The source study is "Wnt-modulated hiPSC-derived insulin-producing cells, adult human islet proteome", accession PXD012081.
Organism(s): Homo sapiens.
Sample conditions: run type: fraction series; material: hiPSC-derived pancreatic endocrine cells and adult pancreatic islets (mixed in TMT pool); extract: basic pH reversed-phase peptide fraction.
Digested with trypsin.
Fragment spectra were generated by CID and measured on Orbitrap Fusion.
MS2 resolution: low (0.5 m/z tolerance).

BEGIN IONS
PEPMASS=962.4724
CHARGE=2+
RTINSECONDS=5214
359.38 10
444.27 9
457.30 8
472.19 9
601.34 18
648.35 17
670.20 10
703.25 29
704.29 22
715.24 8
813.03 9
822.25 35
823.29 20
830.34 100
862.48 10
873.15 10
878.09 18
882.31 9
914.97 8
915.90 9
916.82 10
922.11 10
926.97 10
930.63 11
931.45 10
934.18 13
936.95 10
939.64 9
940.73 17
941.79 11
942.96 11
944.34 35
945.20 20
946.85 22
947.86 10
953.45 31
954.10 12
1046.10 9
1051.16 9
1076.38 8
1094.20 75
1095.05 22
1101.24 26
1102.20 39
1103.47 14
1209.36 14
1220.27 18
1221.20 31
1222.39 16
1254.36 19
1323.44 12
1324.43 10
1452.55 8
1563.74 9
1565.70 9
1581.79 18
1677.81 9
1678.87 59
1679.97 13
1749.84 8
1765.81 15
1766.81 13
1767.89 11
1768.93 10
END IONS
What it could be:
* (tmt)-ELENYTDC(cam)PELVGR, 99%
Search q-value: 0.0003
From protein: Guanine nucleotide exchange factor DBS (MCF2L, O15068)
Taxon: Homo sapiens
Measured neutral mass: 1922.930 Da
Order taken from the database: T6-D7, P9-G13
Explained peaks: 670.20 y6, 830.34 y7, 1046.10 y9, 1209.36 y10, 1323.44 y11, 1452.55 y12, 1565.70 y13, 472.19 b2, 601.34 b3, 715.24 b4, 878.09 b5, 1094.20 b7, 1254.36 b8, 1749.84 b13, 1076.38 b7-H2O, 444.27 y4 or a2, 953.45 prec-H2O^2, 954.10 prec-NH3^2, 1095.05 b7 M+1, 1324.43 y11 M+1